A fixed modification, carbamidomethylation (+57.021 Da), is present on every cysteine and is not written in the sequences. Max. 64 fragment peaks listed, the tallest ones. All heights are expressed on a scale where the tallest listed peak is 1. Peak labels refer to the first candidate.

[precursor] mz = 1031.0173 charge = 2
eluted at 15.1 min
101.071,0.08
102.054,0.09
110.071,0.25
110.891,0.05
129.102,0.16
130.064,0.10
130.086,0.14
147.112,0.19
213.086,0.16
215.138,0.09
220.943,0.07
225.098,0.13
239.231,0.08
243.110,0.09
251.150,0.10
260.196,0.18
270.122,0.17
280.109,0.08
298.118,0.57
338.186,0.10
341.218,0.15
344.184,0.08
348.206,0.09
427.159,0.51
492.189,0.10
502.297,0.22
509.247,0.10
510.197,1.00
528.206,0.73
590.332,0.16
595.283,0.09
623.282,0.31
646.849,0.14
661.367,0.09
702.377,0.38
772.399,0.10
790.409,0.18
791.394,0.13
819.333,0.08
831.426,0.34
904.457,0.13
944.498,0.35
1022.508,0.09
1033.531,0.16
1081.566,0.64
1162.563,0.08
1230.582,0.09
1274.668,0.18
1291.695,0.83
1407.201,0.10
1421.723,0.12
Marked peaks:
y1 +K: 147.112
y2 +I: 260.196
y4 +NQ: 502.297
y6 +AE: 702.377
y7 +E: 831.426
y8 +L: 944.498
y9 +H: 1081.566
y11 +PL: 1291.695
b2 +(-17.03)-QW: 298.118
b3 +E: 427.159
b4 +T: 528.206
y1-H2O: 129.102
y1-NH3: 130.086
y11-NH3: 1274.668
b2-H2O: 280.109
b4-H2O: 510.197
b5-H2O: 623.282
a2: 270.122
prec-NH3 2+: 1022.508
int. TL: 215.138
int. NQ: 243.110
int. LH: 251.150
int. PLHLE: 590.332
int. PLHLEA: 661.367
imm Q: 101.071
imm E: 102.054
imm H: 110.071
Putative IDs:
1) (-17.03)-QWETLEPLHLEAENQIK | 99%
Modified residues: cyclisation to pyroglutamate on the N-terminus; Theoretical neutral mass: 2060.0215 Da; Mass error: -0.7 ppm; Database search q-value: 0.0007

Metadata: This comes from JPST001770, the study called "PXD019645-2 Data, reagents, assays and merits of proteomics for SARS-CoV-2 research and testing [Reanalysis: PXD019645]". The peptides come from proteins digested with trypsin. Note that the instrument was Orbitrap Fusion Lumos.